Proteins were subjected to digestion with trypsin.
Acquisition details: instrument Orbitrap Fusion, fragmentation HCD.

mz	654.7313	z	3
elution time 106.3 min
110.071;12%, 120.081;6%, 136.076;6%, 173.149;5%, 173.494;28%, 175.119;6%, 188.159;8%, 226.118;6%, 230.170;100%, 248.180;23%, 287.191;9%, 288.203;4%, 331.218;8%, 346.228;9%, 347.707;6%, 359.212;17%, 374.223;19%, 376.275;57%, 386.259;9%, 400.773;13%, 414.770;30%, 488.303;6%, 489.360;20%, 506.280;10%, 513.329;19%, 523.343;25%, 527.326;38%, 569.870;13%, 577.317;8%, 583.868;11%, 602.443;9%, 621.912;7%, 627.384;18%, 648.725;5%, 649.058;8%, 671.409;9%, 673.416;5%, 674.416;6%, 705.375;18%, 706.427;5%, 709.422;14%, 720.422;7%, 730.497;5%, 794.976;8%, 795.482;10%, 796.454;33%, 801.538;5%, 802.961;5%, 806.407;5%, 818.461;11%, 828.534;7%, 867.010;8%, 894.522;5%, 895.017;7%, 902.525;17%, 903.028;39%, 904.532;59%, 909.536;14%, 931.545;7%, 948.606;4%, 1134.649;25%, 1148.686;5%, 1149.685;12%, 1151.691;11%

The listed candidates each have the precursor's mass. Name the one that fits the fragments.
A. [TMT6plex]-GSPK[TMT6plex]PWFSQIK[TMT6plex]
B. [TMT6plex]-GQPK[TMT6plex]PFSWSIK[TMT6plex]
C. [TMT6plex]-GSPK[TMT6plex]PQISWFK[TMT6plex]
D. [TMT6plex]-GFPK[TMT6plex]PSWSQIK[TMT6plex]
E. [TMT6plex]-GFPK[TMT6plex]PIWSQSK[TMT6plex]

[TMT6plex]-GSPK[TMT6plex]PQISWFK[TMT6plex] (C).

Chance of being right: 99%
Identified fragments:
* 376.275 = y1
* 523.343 = y2
* 709.422 = y3
* 796.454 = y4
* 909.536 = y5
* 1134.649 = y7
* 794.976 = y9^2
* 287.191 = b1
* 374.223 = b2
* 828.534 = b4
* 414.770 = b4^2
* 527.326 = b6^2
* 583.868 = b7^2
* 627.384 = b8^2
* 720.422 = b9^2
* 346.228 = a2
* 648.725 = precursor-18^3
* 649.058 = precursor-17^3
* 120.081 = immonium F
* 230.170 = whole tag
* 795.482 = y9^2 iso1